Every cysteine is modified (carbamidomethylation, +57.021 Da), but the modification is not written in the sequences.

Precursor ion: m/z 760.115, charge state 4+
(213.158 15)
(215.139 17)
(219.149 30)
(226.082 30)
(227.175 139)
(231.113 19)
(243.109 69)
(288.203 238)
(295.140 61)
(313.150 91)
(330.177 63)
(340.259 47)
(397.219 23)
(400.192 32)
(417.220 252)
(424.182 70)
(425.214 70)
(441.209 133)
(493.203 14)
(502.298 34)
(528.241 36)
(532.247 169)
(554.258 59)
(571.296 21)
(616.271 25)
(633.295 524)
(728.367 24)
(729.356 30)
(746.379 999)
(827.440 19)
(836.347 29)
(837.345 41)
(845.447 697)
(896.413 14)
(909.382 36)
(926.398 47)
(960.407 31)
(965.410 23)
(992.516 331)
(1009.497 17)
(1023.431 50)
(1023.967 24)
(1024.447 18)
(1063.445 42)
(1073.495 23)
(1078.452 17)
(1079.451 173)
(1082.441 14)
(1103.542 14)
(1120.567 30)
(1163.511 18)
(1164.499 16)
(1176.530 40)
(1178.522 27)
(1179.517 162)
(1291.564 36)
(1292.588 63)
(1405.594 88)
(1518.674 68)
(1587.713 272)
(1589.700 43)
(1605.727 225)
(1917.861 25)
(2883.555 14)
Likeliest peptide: SSIHENSGNHLDNLSPTNQFVITDNQR
Confidence: very strong
Alternatives: -
Modifications: none
Calculated monoisotopic mass: 3036.4286 Da
Share of listed intensity explained: 74%
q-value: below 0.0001
Organism: Schistosoma mansoni
Observed mass: 3036.431 Da
Residues the ladder does not order: S1-H4, N6-N9, P16-N18, N25-R27
Peak assignments: 213.158 int VI; 215.139 int IT; 243.109 int NQ; 295.140 int PTN-H2O; 313.150 int PTN; 397.219 a(4); 400.192 y(3)-NH3; 417.220 y(3); 425.214 b(4); 441.209 int PTNQ; 532.247 y(4); 554.258 b(5); 616.271 y(5)-NH3; 633.295 y(5); 728.367 y(6)-H2O; 729.356 y(6)-NH3; 746.379 y(6); 827.440 y(7)-H2O; 845.447 y(7); 926.398 b(9); 992.516 y(8); 1063.445 b(10); 1103.542 y(9)-NH3; 1120.567 y(9); 1176.530 b(11); 1291.564 b(12); 1405.594 b(13); 1518.674 b(14); 1587.713 b(15)-H2O; 1605.727 b(15); 1917.861 b(18)

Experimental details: Sample origin: Schistosoma mansoni. Experimental condition: material: esophageal fragment; time: adult, 45 days after mouse infection. The proteins underwent trypsin digestion.